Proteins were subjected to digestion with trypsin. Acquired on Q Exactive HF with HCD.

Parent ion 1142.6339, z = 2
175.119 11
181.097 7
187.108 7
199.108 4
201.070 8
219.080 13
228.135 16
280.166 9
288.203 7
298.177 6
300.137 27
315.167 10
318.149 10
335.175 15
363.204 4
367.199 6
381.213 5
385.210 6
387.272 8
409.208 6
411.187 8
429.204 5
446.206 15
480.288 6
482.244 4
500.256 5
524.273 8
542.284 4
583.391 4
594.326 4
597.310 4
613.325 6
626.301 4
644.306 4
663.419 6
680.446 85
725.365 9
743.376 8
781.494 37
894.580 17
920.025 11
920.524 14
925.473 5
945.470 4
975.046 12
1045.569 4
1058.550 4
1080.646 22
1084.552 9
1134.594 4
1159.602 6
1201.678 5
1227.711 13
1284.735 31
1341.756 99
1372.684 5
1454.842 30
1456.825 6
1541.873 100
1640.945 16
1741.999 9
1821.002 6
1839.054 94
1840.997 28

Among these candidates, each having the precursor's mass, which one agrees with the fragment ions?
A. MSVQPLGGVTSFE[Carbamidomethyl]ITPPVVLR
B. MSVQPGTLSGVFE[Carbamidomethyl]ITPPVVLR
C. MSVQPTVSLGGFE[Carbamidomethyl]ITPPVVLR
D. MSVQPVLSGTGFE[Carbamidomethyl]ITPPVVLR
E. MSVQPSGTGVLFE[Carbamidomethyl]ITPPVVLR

C
Matched b and y ions stand at 15 for A, 15 for B, 22 for C, 16 for D and 15 for E.

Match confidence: good
What each peak is: 1541.873: y14 | 1341.756: y12 | 1839.054: y17 | 680.446: y6 | 781.494: y7 | 1284.735: y11 | 1454.842: y13 | 300.137: b3-H2O | 1080.646: y9 | 894.580: y8 | 228.135: int. VQ | 1640.945: y15 | 446.206: b4 | 920.524: y17²⁺ M+1 | 1227.711: y10 | 219.080: b2 | 975.046: y18-H2O²⁺ | 175.119: y1 | 920.025: y17²⁺ | 318.149: b3 | 315.167: int. SVQ | 280.166: int. PTV-H2O | 725.365: b7-H2O | 1741.999: y16 | 201.070: b2-H2O | 387.272: y3 | 743.376: b7 | 187.108: int. SV | 288.203: y2 | 181.097: int. PT-H2O | 385.210: int. PTVS | 298.177: int. PTV | 663.419: y6-NH3 | 644.306: b6 | 626.301: b6-H2O | 583.391: y5 | 199.108: int. PT